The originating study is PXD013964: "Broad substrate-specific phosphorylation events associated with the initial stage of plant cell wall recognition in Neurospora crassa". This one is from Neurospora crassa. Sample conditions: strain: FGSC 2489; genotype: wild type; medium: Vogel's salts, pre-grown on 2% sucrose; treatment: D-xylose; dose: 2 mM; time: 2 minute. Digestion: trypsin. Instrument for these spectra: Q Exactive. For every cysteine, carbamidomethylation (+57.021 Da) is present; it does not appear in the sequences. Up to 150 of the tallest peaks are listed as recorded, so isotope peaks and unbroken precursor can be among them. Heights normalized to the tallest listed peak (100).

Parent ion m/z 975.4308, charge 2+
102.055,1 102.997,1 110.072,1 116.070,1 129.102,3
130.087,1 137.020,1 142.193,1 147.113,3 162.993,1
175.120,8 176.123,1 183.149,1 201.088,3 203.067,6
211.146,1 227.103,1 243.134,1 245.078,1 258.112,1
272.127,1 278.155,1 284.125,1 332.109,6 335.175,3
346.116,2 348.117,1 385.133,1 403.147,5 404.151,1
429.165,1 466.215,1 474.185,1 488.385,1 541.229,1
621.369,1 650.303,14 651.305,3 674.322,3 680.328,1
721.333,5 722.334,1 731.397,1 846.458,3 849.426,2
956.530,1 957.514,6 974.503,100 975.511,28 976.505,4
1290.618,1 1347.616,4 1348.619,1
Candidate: SDEAAEGPESQKAPSMGMK, 0.99
Modifications: none; Formula: C78H128N22O32S2; Intensity explained: 31%; Source protein: proline--tRNA ligase (NCU04449, Q7RWB7); Residues: 499-517; Precursor neutral mass: 1948.847 Da
Ion assignments: {"102.055": "E immonium", "129.102": "y1-H2O", "130.087": "y1-NH3", "147.113": "y1", "201.088": "int(EA)", "203.067": "b2", "227.103": "int(PE)", "245.078": "int(DE)", "278.155": "y2", "284.125": "int(EGP)", "332.109": "b3", "335.175": "y3", "385.133": "b4-H2O", "403.147": "b4", "404.151": "b4+i", "466.215": "y4", "474.185": "b5", "650.303": "y6", "651.305": "y6+i", "674.322": "y13(2+)", "721.333": "y7", "722.334": "y7+i", "849.426": "y8", "1290.618": "y12", "1347.616": "y13", "1348.619": "y13+i"}